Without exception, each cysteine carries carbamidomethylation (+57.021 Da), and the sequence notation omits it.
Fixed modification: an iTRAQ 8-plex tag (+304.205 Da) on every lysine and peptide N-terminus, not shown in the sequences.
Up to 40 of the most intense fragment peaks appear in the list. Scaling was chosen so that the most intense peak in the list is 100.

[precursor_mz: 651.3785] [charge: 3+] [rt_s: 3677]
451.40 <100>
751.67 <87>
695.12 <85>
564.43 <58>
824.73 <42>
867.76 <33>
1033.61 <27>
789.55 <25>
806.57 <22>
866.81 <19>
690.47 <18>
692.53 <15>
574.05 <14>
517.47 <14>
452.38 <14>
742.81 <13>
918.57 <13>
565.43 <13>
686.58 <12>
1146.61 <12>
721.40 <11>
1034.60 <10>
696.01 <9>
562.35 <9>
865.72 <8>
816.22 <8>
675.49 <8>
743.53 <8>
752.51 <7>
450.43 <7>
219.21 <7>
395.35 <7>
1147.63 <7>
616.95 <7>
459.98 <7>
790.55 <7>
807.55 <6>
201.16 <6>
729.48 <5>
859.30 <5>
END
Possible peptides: {"SGLQVEDLNQLK": "99%"}
PTMs: only the fixed ones | Chemical formula: C71[13C]14H146N22[15N]2O27 | Monoisotopic mass: 1951.1200 Da | Mass error: -3.2 ppm | Share of listed intensity explained: 72% | Cleavages seen: 9 of 11 | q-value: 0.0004 | Source protein: tetrahydrofolate synthase (Fpgs, A0ABK0LTV5) | Residues the ladder does not order: S1-L3
What each peak is: 451.40 y1 +K; 564.43 y2 +L; 692.53 y3 +Q; 806.57 y4 +N; 562.35 b3 +SGL; 690.47 b4 +Q; 789.55 b5 +V; 918.57 b6 +E; 459.98 b6++; 1033.61 b7 +D; 517.47 b7++; 1146.61 b8 +L; 574.05 b8++; 695.12 b10++ +NQ; 751.67 b11++ +L; 675.49 y3-NH3; 743.53 y10-H2O++; 452.38 y1 isotope; 565.43 y2 isotope; 790.55 b5 isotope; 807.55 y4 isotope; 1147.63 b8 isotope

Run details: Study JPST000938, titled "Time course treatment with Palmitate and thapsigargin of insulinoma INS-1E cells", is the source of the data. The sample is from Rattus rattus. Sample conditions: material: INS-1E insulinoma cells; strain: INS-1E. The protein sample was treated with trypsin for digestion. Instrument: LTQ Orbitrap Velos; fragmentation: CID. Fragment masses are of low resolution, good to about 0.5 m/z.